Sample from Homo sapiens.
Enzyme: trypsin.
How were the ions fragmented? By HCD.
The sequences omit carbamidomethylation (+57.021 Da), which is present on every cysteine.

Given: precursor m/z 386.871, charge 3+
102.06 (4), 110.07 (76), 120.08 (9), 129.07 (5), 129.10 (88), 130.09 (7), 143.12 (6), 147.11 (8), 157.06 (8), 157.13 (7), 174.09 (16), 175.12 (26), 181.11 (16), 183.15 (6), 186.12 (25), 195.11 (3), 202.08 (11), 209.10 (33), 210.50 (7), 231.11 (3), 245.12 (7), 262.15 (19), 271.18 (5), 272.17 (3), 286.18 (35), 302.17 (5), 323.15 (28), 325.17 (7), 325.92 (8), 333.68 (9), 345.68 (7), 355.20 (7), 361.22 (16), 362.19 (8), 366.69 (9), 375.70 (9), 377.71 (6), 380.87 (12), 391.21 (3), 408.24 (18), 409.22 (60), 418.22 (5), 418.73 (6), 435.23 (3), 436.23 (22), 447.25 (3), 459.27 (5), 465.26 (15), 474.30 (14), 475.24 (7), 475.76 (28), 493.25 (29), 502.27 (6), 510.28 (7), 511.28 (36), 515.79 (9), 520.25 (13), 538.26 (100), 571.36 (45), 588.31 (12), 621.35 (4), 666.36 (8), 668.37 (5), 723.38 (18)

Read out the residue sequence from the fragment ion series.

The precursor is at m/z 386.871, its charge is 3+, and its neutral mass is 1157.591 Da.

We read the y series from the C-terminus, starting from water plus a proton (19.018):
y1 175.12: +156.10 = R
y2 262.15: +87.03 = S
y3 409.22: +147.07 = F
y4 538.26: +129.04 = E
y5 666.36: +128.10 = K
y6 723.38: +57.02 = G
From: last y ion; to: whole peptide (MH+); difference: 435.22 = a gap (residues unknown)

Beginning at a proton (1.007), read the b ions from the N-terminus:
b2 209.10: +208.09 = a gap consistent with A + H
b 323.15: +114.05 = perhaps N, or G + G
b 436.23: +113.08 = L/I
b 493.25: +57.02 = G
b 621.35: +128.10 = K

What the steps support is [gap 208.09][gap 114.05]LGKEFSR; they leave the rest open. L stands for leucine or isoleucine, which have the same mass.

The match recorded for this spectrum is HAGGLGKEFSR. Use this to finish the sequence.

Gap 208.09 -> HA (208.096)
Gap 114.05 -> GG (114.043)
Its calculated mass is 1157.594 Da, and the precursor gives 1157.591.

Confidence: 0.99
Fragment matches: 175.12 y1 +R; 262.15 y2 +S; 409.22 y3 +F; 538.26 y4 +E; 666.36 y5 +K; 333.68 y5++; 723.38 y6 +G; 418.73 y7++ +L; 447.25 y8++ +G; 475.76 y9++ +G; 511.28 y10++ +A; 209.10 b2 +HA; 323.15 b4 +GG; 436.23 b5 +L; 493.25 b6 +G; 621.35 b7 +K; 375.70 b8++ +E; 245.12 y2-NH3; 391.21 y3-H2O; 520.25 y4-H2O; 325.17 y5-NH3++; 502.27 y10-H2O++; 418.22 b5-H2O; 475.24 b6-H2O; 302.17 b7-H2O++; 366.69 b8-H2O++; 181.11 a2; 408.24 a5; 465.26 a6; 380.87 parent-H2O+++; 129.07 internal-AG; 186.12 internal-GK; 102.06 immonium E; 110.07 immonium H; 120.08 immonium F